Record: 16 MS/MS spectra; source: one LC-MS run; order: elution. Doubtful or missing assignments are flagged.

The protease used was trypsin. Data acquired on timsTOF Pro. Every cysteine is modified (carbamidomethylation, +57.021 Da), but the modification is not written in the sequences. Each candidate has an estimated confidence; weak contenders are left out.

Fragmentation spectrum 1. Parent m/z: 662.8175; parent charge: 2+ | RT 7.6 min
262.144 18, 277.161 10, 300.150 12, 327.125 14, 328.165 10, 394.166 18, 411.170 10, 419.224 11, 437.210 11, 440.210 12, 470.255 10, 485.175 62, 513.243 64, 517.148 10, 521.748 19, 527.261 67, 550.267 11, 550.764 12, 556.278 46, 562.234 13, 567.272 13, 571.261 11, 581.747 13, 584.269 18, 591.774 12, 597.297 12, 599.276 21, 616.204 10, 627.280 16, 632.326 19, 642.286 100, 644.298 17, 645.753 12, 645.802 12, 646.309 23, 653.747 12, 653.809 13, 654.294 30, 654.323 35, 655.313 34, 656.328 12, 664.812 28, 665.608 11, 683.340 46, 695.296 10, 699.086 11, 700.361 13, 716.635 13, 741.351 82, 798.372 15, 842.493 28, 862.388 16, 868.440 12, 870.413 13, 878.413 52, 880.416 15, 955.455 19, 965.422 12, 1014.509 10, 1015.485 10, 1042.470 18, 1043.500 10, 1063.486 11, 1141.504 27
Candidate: RTYYVDHNTR [doubtful]
Fragment assignments: 527.261 is y4; 556.278 is a4; 584.269 is b4; 642.286 is y5; 653.809 is p-H2O 2+; 654.294 is p-NH3 2+; 683.340 is b5; 741.351 is y6; 798.372 is b6

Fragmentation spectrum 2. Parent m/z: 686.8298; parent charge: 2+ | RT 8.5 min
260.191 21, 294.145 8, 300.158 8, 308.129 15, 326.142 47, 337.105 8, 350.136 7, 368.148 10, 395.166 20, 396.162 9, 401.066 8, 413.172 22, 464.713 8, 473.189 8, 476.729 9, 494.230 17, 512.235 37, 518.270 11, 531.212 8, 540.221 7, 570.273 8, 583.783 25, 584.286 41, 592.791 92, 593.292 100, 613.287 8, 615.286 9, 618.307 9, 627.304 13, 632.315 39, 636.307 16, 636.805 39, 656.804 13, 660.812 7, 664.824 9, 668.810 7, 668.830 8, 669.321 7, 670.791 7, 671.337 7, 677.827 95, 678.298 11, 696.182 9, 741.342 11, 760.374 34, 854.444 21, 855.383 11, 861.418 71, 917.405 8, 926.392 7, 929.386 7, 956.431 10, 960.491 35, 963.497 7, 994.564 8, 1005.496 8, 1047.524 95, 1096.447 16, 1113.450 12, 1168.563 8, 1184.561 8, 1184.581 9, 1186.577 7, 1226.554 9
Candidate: TSHSVTQNEELK [confident]
Termini: one end was not made by the enzyme; Stretches of unproven order: none
Fragment assignments: 260.191 is y2; 308.129 is b3-H2O; 326.142 is b3; 395.166 is b4-H2O; 413.172 is b4; 494.230 is b5-H2O; 512.235 is b5; 518.270 is y4; 583.783 is y10-H2O 2+; 584.286 is y10-NH3 2+; 592.791 is y10 2+; 593.292 is y10 2+ M+1; 613.287 is b6; 615.286 is y5-NH3; 627.304 is y11-H2O 2+; 632.315 is y5; 636.307 is y11 2+; 677.827 is p-H2O 2+; 741.342 is b7; 760.374 is y6; 855.383 is b8; 861.418 is y7; 960.491 is y8; 1047.524 is y9; 1096.447 is b10-NH3; 1184.581 is y10; 1226.554 is b11

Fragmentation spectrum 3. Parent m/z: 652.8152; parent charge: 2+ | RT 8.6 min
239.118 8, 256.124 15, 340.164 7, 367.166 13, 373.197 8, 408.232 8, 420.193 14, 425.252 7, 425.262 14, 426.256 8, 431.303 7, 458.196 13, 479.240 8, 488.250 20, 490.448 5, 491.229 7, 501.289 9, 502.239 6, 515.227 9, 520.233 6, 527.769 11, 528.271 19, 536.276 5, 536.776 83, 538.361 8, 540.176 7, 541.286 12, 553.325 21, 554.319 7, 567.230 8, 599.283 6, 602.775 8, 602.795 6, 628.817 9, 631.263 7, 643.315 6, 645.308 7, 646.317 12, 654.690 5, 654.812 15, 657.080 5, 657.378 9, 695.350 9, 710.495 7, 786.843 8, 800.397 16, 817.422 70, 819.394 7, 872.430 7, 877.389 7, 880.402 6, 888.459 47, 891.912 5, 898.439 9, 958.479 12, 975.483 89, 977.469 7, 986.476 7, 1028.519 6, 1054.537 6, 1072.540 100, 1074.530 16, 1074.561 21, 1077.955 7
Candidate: TMPSAYTQHLR [confident]
Termini: one end was not made by the enzyme; Stretches of unproven order: T1-M2, Y6-T7, H9-R11
Fragment assignments: 367.166 is TQH internal; 408.232 is y3-NH3; 425.262 is y3; 479.240 is y8-H2O 2+; 488.250 is y8 2+; 520.233 is PSAYT internal; 527.769 is y9-H2O 2+; 528.271 is y9-NH3 2+; 536.776 is y9 2+; 553.325 is y4; 800.397 is y6-NH3; 817.422 is y6; 888.459 is y7; 958.479 is y8-NH3; 975.483 is y8; 1054.537 is y9-H2O; 1072.540 is y9

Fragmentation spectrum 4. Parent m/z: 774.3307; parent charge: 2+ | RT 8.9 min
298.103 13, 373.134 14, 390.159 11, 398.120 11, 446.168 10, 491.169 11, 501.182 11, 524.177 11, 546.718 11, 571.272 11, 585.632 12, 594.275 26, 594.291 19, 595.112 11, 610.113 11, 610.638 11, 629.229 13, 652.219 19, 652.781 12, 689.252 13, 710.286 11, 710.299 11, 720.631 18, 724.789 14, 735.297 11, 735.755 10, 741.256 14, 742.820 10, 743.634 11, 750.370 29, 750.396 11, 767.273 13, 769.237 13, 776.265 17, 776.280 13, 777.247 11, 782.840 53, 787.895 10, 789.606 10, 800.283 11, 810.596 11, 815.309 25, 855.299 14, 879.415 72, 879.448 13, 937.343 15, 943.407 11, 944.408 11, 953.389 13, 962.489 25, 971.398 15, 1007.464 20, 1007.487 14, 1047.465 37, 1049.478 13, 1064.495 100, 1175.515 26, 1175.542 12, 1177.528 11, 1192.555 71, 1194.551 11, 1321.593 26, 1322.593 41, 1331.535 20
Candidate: N(-17.03)EEQGQEGVSCLSK [leaning]; else NEEQ(-17.03)GQEGVSCLSK [doubtful]
Fragment assignments for the leading candidate: 594.291 is y5; 652.219 is b6-NH3; 652.781 is y12-NH3 2+; 750.370 is y7; 855.299 is b8; 879.415 is y8; 937.343 is b9-NH3; 1007.487 is y9; 1047.465 is y10-NH3; 1064.495 is y10; 1175.542 is y11-NH3; 1192.555 is y11; 1321.593 is y12; 1322.593 is y12 M+1

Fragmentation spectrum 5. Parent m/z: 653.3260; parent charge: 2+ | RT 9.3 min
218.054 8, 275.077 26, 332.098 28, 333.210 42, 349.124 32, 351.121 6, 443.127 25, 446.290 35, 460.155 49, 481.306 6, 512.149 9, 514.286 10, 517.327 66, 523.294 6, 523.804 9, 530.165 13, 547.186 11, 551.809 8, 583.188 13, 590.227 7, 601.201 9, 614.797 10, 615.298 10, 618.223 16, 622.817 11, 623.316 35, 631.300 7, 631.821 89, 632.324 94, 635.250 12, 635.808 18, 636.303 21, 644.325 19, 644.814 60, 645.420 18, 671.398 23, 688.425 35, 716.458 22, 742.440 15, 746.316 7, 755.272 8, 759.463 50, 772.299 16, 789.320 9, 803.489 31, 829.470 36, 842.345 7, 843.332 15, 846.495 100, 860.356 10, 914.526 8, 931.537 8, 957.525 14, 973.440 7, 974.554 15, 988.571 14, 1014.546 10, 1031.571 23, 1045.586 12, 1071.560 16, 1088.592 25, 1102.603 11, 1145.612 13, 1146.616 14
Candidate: CGGGQSAK(+43.01)ALSVK [fairly confident]
Stretches of unproven order: S11-K13
Fragment assignments: 218.054 is b2; 275.077 is b3; 332.098 is b4; 333.210 is y3; 443.127 is b5-NH3; 446.290 is y4; 460.155 is b5; 517.327 is y5; 530.165 is b6-NH3; 547.186 is b6; 590.227 is a7; 601.201 is b7-NH3; 618.223 is b7; 644.325 is p-H2O 2+; 644.814 is p-NH3 2+; 671.398 is y6-NH3; 688.425 is y6; 742.440 is y7-NH3; 759.463 is y7; 772.299 is b8-NH3; 789.320 is b8; 829.470 is y8-NH3; 842.345 is b9-H2O; 843.332 is b9-NH3; 846.495 is y8; 860.356 is b9; 957.525 is y9-NH3; 973.440 is b10; 974.554 is y9; 1014.546 is y10-NH3; 1031.571 is y10; 1071.560 is y11-NH3; 1088.592 is y11; 1145.612 is y12; 1146.616 is y12 M+1

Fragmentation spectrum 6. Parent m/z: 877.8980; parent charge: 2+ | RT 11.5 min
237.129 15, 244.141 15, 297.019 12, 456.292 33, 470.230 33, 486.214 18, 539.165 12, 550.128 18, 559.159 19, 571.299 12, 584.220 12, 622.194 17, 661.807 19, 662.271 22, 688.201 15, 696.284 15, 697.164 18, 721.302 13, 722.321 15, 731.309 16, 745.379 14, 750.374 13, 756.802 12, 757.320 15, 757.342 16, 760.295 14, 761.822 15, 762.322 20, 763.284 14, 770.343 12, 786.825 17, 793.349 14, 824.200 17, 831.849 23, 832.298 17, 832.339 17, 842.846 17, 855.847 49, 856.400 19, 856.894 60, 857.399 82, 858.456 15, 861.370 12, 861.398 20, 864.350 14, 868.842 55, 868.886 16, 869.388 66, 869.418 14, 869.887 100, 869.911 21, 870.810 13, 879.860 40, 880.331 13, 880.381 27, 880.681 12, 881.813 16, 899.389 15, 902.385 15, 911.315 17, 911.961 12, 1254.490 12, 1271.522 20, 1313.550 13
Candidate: unknown

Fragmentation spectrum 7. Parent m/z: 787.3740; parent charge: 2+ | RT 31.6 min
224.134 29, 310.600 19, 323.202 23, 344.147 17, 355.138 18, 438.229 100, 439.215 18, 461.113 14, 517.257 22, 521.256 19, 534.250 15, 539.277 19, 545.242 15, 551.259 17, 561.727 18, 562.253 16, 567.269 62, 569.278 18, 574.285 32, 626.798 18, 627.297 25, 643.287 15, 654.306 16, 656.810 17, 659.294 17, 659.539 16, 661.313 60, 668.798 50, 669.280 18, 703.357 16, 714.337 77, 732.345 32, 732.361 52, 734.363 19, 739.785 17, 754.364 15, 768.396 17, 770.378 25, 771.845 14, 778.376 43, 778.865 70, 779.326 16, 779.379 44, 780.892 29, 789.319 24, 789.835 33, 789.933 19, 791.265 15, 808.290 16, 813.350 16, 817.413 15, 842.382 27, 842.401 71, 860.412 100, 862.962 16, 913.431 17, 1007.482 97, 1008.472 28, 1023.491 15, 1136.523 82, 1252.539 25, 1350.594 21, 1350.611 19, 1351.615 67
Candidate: unassigned

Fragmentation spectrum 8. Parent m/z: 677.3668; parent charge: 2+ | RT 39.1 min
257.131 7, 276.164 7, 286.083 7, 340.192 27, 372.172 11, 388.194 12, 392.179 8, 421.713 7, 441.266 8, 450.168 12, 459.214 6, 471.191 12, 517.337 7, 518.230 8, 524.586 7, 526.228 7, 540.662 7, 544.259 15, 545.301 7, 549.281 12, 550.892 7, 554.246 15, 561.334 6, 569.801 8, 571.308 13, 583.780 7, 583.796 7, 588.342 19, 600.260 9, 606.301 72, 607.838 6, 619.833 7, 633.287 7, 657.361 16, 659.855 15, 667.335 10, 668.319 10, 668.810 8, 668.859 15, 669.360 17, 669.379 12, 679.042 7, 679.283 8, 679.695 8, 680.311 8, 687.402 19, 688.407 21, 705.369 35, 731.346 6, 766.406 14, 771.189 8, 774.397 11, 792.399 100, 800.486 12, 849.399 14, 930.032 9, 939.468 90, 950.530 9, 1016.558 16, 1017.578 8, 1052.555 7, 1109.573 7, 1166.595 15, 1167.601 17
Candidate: unknown

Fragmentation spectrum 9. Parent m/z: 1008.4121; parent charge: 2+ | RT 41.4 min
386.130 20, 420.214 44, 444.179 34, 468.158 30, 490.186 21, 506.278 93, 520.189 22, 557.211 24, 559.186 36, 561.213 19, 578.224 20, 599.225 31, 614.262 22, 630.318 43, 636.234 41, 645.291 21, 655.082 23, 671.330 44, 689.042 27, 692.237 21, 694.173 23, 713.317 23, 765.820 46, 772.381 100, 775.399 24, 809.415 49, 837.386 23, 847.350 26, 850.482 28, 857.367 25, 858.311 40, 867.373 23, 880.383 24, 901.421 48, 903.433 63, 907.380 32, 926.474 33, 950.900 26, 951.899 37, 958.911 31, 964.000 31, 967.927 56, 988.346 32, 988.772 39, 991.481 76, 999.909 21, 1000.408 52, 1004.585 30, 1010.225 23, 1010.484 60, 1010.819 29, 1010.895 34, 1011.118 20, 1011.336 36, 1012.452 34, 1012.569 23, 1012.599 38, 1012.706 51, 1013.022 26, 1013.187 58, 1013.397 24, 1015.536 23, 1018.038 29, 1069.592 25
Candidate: DSTWSMMEFEHEPHPR [fairly confident]
Termini: one end was not made by the enzyme; Stretches of unproven order: T3-W4, S5-F9, H11-E12, P13-R16
Fragment assignments: 490.186 is b4; 506.278 is y4; 772.381 is y6; 901.421 is y7; 907.380 is y14 2+; 950.900 is y15 2+; 999.909 is p-NH3 2+

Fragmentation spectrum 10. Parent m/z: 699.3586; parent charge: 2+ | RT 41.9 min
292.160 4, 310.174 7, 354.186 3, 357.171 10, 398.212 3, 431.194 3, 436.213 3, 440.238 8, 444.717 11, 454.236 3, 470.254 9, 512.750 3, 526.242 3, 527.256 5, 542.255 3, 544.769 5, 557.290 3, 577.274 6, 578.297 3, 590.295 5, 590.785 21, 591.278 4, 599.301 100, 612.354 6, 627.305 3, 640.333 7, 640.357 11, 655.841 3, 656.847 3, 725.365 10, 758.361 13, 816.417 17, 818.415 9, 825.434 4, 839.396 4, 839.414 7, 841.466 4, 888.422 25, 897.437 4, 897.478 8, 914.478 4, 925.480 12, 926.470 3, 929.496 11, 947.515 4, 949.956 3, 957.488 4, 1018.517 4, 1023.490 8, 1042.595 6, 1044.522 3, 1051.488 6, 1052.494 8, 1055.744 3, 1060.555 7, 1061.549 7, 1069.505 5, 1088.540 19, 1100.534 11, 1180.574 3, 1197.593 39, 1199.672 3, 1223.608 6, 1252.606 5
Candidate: SLPWRPSTYYK [confident]
Termini: one end was not made by the enzyme; Stretches of unproven order: W4-R5, P6-T8, Y10-K11
Fragment assignments: 292.160 is y2-H2O; 310.174 is y2; 440.238 is PWR internal; 454.236 is b8-H2O 2+; 542.255 is y8-NH3 2+; 544.769 is b9 2+; 590.295 is y9-H2O 2+; 590.785 is y9-NH3 2+; 599.301 is y9 2+; 612.354 is a5; 640.357 is b5; 655.841 is y10 2+; 725.365 is PWRPST internal; 758.361 is y6; 897.437 is y7-NH3; 925.480 is b8; 1088.540 is b9; 1100.534 is y8; 1180.574 is y9-NH3; 1197.593 is y9

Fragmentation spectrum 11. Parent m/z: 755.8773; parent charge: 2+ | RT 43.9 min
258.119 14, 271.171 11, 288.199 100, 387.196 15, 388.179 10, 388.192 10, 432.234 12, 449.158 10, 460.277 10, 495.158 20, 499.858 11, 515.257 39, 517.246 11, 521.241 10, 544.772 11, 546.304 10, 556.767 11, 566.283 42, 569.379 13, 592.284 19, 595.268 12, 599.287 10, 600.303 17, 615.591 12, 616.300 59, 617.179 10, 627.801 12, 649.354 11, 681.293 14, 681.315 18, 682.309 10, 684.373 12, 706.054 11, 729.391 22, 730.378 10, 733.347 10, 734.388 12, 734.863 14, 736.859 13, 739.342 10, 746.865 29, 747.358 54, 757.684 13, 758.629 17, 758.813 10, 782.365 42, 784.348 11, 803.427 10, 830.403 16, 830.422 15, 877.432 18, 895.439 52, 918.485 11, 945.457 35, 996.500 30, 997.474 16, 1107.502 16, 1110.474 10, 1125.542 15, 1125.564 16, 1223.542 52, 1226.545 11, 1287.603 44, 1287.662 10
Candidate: unknown

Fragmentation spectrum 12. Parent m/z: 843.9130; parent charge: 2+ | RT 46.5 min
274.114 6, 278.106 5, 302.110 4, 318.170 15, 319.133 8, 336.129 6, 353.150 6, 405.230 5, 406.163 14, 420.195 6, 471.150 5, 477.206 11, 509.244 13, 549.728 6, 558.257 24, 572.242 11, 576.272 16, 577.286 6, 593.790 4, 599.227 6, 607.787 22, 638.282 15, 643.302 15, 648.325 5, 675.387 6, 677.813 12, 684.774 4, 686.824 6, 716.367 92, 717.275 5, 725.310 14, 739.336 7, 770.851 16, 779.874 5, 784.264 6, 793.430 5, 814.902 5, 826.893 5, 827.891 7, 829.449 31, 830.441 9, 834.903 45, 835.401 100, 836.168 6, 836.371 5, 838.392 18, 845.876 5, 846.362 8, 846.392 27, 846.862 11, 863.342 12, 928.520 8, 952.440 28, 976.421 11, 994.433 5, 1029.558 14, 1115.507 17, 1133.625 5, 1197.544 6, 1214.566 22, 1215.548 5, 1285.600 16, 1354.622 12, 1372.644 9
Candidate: QHSNSN(+0.98)MVIMLIGNK [doubtful]; else QHSN(+0.98)SNMVIMLIGNK [doubtful]
Fragment assignments for the leading candidate: 318.170 is y3; 336.129 is b3-NH3; 353.150 is b3; 572.242 is b10 2+; 675.387 is y6; 770.851 is b14 2+; 779.874 is y14 2+; 834.903 is p-H2O 2+; 835.401 is p-NH3 2+; 994.433 is b9-H2O; 1133.625 is y10

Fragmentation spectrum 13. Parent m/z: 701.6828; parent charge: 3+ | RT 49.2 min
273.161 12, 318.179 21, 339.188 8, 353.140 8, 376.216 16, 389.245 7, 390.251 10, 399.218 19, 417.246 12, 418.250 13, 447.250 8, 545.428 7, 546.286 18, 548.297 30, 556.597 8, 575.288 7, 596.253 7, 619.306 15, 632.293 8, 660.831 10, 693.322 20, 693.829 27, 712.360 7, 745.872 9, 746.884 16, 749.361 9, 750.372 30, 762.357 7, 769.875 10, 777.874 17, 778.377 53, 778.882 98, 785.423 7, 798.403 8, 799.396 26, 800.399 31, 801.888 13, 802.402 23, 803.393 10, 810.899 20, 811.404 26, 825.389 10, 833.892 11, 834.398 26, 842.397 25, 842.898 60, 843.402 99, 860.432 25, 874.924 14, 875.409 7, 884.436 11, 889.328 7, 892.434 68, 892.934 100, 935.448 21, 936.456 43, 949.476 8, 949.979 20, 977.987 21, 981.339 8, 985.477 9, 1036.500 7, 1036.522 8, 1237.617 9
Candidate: FLKSGACTGGGQFSVSLSNGK selected as M+1 [doubtful]; else PVWVTWMRNEQEQLGTK selected as M+1 [doubtful]
Fragment assignments for the leading candidate: 318.179 is y3; 619.306 is y13 2+; 660.831 is y14-H2O 2+; 749.361 is b15 2+; 892.934 is b18 2+; 977.987 is y20 2+; 1237.617 is y13

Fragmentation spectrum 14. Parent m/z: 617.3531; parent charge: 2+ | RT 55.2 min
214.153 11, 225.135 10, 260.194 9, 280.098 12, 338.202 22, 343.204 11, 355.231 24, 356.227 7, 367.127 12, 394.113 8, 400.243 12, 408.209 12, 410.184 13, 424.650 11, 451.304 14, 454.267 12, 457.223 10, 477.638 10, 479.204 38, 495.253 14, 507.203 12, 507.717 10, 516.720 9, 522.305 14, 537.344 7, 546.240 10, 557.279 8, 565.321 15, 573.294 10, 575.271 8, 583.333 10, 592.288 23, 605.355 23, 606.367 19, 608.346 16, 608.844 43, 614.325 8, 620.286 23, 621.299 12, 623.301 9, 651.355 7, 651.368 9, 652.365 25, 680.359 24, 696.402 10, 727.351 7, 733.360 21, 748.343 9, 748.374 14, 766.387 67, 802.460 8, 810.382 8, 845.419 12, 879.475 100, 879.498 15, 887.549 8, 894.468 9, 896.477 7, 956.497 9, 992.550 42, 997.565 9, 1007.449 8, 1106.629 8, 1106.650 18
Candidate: QLILDN(+0.98)YILK [fairly confident]
Stretches of unproven order: Q1-L2, N6-I8, L9-K10
Fragment assignments: 214.153 is a2; 260.194 is y2; 338.202 is b3-NH3; 355.231 is b3; 457.223 is ILDN(+0.98) internal; 507.203 is LDN(+0.98)Y internal; 565.321 is b5-H2O; 583.333 is b5; 608.346 is p-H2O 2+; 608.844 is p-NH3 2+; 651.368 is y5; 680.359 is b6-H2O; 748.374 is y6-H2O; 766.387 is y6; 879.475 is y7; 956.497 is b8-H2O; 992.550 is y8

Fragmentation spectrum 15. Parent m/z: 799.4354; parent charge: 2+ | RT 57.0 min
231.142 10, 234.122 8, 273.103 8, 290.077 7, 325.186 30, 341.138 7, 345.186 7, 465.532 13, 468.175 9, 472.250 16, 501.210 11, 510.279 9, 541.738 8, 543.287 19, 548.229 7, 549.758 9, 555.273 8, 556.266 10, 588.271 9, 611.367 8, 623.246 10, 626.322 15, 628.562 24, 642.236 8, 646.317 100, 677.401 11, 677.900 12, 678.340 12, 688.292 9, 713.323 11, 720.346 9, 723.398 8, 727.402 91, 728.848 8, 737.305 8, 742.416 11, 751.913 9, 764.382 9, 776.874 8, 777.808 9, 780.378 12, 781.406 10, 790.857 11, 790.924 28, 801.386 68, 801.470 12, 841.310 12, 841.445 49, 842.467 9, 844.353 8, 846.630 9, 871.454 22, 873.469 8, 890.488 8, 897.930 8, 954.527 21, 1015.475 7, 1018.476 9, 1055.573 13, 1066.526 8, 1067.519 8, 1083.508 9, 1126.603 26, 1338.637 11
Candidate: PINFATLNPQEVVR [fairly confident]
Termini: one end was not made by the enzyme; Stretches of unproven order: P1-N3, P9-R14
Fragment assignments: 325.186 is b3; 472.250 is b4; 543.287 is b5; 626.322 is b6-H2O; 727.402 is y6; 790.924 is p-NH3 2+; 841.445 is y7; 871.454 is b8; 954.527 is y8; 1055.573 is y9; 1126.603 is y10

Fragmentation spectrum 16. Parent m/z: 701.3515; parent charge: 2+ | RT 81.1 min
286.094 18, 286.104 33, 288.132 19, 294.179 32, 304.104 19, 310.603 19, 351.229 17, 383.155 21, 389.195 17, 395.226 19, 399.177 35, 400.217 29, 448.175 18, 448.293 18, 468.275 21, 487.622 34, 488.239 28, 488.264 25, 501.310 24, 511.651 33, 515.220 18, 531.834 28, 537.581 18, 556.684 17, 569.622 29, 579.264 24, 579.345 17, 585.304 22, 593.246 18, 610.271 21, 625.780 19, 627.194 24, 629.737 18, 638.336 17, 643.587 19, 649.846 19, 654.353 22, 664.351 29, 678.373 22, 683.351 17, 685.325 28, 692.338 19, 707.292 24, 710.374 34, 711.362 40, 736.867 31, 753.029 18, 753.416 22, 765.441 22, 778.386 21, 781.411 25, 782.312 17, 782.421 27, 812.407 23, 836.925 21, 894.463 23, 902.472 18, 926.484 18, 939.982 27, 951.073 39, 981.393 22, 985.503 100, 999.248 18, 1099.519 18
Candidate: SESLPPVTTWVW [tentative]
Fragment assignments: 286.104 is b3-H2O; 692.338 is y5; 710.374 is b7; 894.463 is b9-H2O; 985.503 is y8